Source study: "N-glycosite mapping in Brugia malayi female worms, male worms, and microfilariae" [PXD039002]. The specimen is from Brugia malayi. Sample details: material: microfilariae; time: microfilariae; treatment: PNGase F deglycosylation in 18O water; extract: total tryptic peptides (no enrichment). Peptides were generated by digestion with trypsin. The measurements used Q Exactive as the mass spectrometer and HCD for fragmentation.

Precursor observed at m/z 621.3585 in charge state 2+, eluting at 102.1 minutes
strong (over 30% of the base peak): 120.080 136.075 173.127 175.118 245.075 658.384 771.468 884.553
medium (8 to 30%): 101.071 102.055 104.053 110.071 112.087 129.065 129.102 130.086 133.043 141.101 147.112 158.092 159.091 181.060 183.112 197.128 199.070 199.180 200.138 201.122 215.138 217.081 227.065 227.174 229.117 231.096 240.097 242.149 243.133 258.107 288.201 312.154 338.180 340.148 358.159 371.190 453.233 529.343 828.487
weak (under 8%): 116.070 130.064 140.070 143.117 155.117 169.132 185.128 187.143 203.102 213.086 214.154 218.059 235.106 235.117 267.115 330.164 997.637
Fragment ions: 175.12 y(1)+; 288.20 y(2)+; 529.34 y(4)+; 658.38 y(5)+; 771.47 y(6)+; 884.55 y(7)+; 997.64 y(8)+; 245.08 b(2)+; 358.16 b(3)+; 158.09 y(1)-NH3+; 227.07 b(2)-H2O+; 340.15 b(3)-H2O+; 453.23 b(4)-H2O+; 102.06 a(1)+; 217.08 a(2)+; 330.16 a(3)+; 371.19 internal LEQ; 101.07 imm. Q; 112.09 imm. R-NH3
Leading candidate: EDILLEQLIR
How sure: 99%
Next best: nothing close
Molecular formula: C55H96N14O18
Cleavages seen: 7 of 9
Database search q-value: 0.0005
From protein: Bm1774 (Bm1774, A0A0H5SQ63)
Protein positions: 79-88
Precursor neutral mass: 1240.702 Da
Order taken from the database: E1-D2, Q7-L8